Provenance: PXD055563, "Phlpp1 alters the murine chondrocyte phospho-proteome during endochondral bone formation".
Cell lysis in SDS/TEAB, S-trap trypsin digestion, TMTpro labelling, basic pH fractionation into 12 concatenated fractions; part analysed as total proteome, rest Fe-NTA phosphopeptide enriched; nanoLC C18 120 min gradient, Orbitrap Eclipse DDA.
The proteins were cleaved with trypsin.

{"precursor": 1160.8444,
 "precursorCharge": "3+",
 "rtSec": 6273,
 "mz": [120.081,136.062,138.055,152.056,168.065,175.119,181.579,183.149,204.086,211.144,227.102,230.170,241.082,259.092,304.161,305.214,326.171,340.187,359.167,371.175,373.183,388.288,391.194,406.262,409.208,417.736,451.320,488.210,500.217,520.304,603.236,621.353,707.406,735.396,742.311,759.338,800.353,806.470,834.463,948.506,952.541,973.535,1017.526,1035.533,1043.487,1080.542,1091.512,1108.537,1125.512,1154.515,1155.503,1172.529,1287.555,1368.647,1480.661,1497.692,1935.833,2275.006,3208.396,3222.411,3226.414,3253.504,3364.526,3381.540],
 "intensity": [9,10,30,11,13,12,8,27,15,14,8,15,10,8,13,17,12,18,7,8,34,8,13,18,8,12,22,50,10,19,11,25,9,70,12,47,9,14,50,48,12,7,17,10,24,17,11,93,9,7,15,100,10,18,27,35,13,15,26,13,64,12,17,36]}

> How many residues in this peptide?
Its length is 26 residues.

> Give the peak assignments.
120.08 → immonium F
183.15 → internal-PI-CO
211.14 → internal-PI
304.16 → y2
305.21 → tag ion
326.17 → internal-PLD
340.19 → internal-PIE
371.18 → internal-C(+57.02)PI
373.18 → y3-H3PO4
406.26 → b1
488.21 → y4-H3PO4
500.22 → internal-C(+57.02)PIE
520.30 → b2
603.24 → y5-H3PO4
621.35 → b3
735.40 → b4
759.34 → y6-H3PO4
806.47 → a5
834.46 → b5
948.51 → b6
1080.54 → a7
1091.51 → b7-NH3
1108.54 → b7
1172.53 → y10-H3PO4
1287.56 → y11-H3PO4
1497.69 → y13-H3PO4
1935.83 → y16-H3PO4
2275.01 → y19-H3PO4

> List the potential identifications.
1. (+304.21)-TNTNVNC(+57.02)PIEC(+57.02)FMPLDVQADRDDS(+79.97)RE, confident

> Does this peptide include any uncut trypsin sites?
2, on the C-terminal side of R21 and R25.

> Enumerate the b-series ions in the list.
b1, b2, b3, b4, b5, b6 and b7.

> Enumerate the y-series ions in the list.
y2.

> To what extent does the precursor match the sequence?
The calculated value is m/z 1160.8445, and the resulting error is -0.1 ppm.